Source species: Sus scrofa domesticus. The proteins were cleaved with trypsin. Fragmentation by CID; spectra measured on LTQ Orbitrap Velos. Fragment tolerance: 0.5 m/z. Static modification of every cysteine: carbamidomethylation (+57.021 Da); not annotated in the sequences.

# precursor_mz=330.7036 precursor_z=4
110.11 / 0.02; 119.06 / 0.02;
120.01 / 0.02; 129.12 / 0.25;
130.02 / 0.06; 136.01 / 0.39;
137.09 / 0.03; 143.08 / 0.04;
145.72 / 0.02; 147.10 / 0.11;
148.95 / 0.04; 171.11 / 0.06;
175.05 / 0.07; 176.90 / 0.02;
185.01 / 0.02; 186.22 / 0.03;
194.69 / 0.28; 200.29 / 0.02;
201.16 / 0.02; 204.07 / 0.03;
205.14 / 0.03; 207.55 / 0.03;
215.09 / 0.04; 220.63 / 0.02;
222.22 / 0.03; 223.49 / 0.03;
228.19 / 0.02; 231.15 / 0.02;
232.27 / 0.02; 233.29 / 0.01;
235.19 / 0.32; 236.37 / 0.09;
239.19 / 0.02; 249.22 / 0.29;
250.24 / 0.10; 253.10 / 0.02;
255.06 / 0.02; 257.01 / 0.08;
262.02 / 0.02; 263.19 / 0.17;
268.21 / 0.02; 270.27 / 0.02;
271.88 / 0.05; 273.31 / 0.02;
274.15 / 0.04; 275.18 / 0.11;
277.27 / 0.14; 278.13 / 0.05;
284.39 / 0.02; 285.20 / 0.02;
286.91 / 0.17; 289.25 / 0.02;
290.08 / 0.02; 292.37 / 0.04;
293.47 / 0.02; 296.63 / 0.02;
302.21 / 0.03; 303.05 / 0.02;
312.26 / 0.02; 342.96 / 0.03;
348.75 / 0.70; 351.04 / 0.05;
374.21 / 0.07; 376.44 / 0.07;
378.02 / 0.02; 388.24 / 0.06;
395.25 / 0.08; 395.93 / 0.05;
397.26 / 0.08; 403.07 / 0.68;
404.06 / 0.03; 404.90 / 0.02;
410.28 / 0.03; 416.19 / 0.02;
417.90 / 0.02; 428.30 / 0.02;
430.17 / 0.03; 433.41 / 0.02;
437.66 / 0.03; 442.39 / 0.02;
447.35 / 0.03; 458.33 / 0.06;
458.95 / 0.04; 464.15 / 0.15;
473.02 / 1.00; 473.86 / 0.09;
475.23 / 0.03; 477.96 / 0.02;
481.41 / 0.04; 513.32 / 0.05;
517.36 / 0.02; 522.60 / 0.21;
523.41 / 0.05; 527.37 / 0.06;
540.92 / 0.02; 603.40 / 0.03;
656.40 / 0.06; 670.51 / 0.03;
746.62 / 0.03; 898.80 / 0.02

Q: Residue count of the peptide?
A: Its length is 11 residues.

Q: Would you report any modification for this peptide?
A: Modifications to report: none.

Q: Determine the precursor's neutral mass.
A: First m/z − 1.00728, then × 4: 1318.785 Da.

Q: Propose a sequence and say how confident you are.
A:
- LYVAKVEELKK: 99%

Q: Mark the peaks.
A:
y1-H2O+ 129.12
immonium Y 136.01
y1+ 147.10
y3++ 194.69
a2+ or y6+++ 249.22
y2+ 275.18
b2+ 277.27
y9+++ 348.75
y3+ 388.24
b4+ 447.35
y8++ 473.02
y9++ 522.60

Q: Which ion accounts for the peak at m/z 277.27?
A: The peak at m/z 277.27 is the ion b2+, which here means the first 2 residues (LY), charge 1+.